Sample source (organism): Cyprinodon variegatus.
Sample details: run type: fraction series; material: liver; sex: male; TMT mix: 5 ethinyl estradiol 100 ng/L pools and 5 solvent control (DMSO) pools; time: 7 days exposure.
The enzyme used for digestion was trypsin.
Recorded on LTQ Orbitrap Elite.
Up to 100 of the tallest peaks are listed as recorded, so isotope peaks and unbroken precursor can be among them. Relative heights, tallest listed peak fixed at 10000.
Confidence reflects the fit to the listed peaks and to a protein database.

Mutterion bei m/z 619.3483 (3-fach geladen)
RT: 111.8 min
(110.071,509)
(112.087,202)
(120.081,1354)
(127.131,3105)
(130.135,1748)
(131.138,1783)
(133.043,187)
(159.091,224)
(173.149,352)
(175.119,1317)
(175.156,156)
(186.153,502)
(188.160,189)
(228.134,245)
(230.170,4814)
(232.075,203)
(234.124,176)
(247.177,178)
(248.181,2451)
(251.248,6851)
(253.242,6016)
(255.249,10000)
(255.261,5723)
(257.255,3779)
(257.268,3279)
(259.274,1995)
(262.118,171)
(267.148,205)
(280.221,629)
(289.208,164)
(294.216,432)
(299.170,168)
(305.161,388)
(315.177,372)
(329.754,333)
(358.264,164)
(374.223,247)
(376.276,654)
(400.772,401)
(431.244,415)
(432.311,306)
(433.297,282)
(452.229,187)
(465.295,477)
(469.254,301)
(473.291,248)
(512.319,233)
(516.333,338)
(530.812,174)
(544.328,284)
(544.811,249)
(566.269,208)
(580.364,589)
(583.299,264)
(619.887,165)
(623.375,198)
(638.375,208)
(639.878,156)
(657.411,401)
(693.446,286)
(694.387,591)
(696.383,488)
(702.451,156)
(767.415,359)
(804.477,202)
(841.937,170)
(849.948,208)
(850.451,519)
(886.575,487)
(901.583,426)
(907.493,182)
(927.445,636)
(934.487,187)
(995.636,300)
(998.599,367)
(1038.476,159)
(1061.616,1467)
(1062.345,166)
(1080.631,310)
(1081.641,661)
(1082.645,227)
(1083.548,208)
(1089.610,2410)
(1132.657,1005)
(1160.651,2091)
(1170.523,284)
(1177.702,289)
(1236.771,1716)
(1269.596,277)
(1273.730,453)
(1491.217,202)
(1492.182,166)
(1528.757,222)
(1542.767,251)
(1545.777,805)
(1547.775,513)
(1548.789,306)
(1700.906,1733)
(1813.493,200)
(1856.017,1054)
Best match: (+229.16)-K(+229.16)VNEC(+57.02)ALNFFR
Confidence in the match: 99%
Modified residues: a TMT 6/10/11-plex tag on the N-terminus, a TMT 6/10/11-plex tag on K1 and carbamidomethylation on C5 | Monoisotopic mass: 1855.0180 Da | Error: +2.7 ppm | Intensity explained: 32% | Bond coverage: 9 of 10 | Taxon: Cyprinodon variegatus | Neutral mass: 1855.023 Da | Order not shown by the fragments: none
Peak annotations: imm(R-NH3) = 112.09; imm(F) = 120.08; tag reporter = 127.13; tag reporter = 130.14; tag reporter = 131.14; imm(C(cam)) = 133.04; y(1) = 175.12; intact tag = 230.17; b(1)++ = 294.22; y(2)-NH3 = 305.16; b(3)++ = 400.77; y(3)-NH3 = 452.23; b(4)++ = 465.30; y(3) = 469.25; y(4)-NH3 = 566.27; y(4) = 583.30; b(8)++ = 694.39; y(5) = 696.38; y(6) = 767.42; y(7) = 927.45; y(8)-H2O = 1038.48; a(5) = 1061.62; b(5) = 1089.61; a(6) = 1132.66; b(6) = 1160.65; y(9) = 1170.52; y(10) = 1269.60; b(7) = 1273.73; precursor = 1856.02